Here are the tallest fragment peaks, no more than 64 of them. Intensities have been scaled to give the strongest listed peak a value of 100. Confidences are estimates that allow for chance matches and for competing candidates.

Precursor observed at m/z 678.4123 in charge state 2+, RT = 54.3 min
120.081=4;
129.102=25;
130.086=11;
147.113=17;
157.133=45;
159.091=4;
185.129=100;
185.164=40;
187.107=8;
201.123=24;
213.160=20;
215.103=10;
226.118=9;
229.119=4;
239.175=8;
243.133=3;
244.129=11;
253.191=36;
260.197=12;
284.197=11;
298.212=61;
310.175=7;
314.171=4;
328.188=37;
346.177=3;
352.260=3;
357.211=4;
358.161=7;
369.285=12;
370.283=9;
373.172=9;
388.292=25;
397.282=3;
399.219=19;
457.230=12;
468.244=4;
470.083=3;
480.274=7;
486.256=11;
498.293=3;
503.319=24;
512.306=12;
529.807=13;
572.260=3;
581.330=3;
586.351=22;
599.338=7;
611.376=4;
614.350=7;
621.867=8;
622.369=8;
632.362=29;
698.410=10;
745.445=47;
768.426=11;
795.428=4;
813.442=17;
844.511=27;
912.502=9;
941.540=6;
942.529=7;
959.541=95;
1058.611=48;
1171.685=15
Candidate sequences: {"LALVDVIEDKLK": "possible", "LALVDVLEDKLK": "possible"}
I/L variants: identical fragment masses.
Measured neutral mass: 1354.810 Da
Labelled peaks (top candidate): {"y1": 147.113, "y2": 260.197, "y3": 388.292, "y4": 503.319, "y5": 632.362, "y6": 745.445, "y7": 844.511, "y8": 959.541, "y8^2": 480.274, "y9": 1058.611, "y9^2": 529.807, "y10": 1171.685, "y10^2": 586.351, "y11^2": 621.867, "b2": 185.129, "b3": 298.212, "b4": 397.282, "b5": 512.306, "b6": 611.376, "y1-H2O": 129.102, "y1-NH3": 130.086, "y3-H2O": 370.283, "y5-H2O": 614.350, "y8-H2O": 941.540, "a2": 157.133, "a4": 369.285, "internal LV-CO": 185.164, "internal VD-CO": 187.107, "internal LV": 213.160, "internal VD": 215.103, "internal IE": 243.133, "internal DK": 244.129, "internal ALV": 284.197, "internal VDV": 314.171, "internal LVD": 328.188, "internal DKL": 357.211, "internal IED": 358.161, "internal EDK": 373.172, "internal DVIE": 457.230, "internal IEDK": 486.256, "y11^2 iso1": 622.369}

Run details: Sample source (organism): Homo sapiens. The fragmentation method was HCD.